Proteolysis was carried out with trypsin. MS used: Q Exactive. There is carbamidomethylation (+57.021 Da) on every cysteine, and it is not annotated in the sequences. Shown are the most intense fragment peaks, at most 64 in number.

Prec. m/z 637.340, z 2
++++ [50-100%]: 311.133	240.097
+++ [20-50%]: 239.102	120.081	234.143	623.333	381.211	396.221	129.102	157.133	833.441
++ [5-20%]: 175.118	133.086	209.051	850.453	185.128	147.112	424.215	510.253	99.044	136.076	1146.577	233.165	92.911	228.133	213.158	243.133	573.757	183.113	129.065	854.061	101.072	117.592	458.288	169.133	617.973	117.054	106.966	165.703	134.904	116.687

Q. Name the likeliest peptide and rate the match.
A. (-17.03)-QQAIQVLEFSK (99%)

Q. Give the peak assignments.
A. [(311.13, "b3"), (240.10, "b2"), (120.08, "imm F"), (234.14, "y2"), (623.33, "y5"), (381.21, "y3"), (396.22, "a4"), (129.10, "y1-H2O"), (157.13, "int(AI-CO)"), (833.44, "y7-NH3"), (850.45, "y7"), (185.13, "int(AI)"), (147.11, "y1"), (424.22, "b4"), (510.25, "y4"), (228.13, "int(QV)"), (213.16, "int(VL)"), (243.13, "int(LE)"), (101.07, "imm Q")]

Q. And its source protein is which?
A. DUF433 domain-containing protein (NITMOv2_3734, A0A0K2GGN7), residues 61 to 71.

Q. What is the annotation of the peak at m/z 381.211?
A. m/z 381.211 is labelled y3, which refers to the last 3 residues (FSK), charge 1+.